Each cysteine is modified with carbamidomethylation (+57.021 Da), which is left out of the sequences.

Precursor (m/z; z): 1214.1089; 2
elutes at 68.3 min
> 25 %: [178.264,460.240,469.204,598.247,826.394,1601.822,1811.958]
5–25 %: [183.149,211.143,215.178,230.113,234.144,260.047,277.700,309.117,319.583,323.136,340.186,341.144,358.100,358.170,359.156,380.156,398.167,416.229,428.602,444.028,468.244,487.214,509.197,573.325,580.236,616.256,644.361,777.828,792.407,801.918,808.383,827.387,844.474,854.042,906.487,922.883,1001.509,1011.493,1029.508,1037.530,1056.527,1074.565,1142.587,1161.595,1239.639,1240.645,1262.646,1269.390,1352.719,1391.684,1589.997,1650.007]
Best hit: EGATGAEPLPLETSTESLALPESK
Probability: 0.99
Calculated monoisotopic mass: 2426.2064 Da
Mass error: -1.3 ppm
Protein: Ankyrin 2 (ANK2, A0A2I3MZ30)
Location: 3157-3180
Precursor neutral mass: 2426.203 Da
Residues whose order the peaks leave open: E1-T4, G5-A6, P8-L9, P10-L11, T15-E16, S17-L18, P21-E22, S23-K24
Matched peaks: y2 234.144 | y4 460.240 | y5 573.325 | y6 644.361 | y8 844.474 | y10 1074.565 | y11 1161.595 | y12 1262.646 | y13 1391.684 | y15 1601.822 | y17 1811.958 | y17(2+) 906.487 | b4 359.156 | b6 487.214 | b7 616.256 | b9 826.394 | y15-H2O(2+) 792.407 | b4-H2O 341.144 | b5-H2O 398.167 | b6-H2O 469.204 | b7-H2O 598.247 | b9-H2O 808.383 | a3 230.113 | internal PL-CO 183.149 | internal PL 211.143 | internal EPL 340.186

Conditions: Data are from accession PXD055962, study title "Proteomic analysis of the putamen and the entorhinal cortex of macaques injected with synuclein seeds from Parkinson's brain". Conditions of this sample: organism: Papio (baboon). The proteins underwent trypsin digestion. Which instrument and fragmentation? Orbitrap Fusion Lumos and HCD.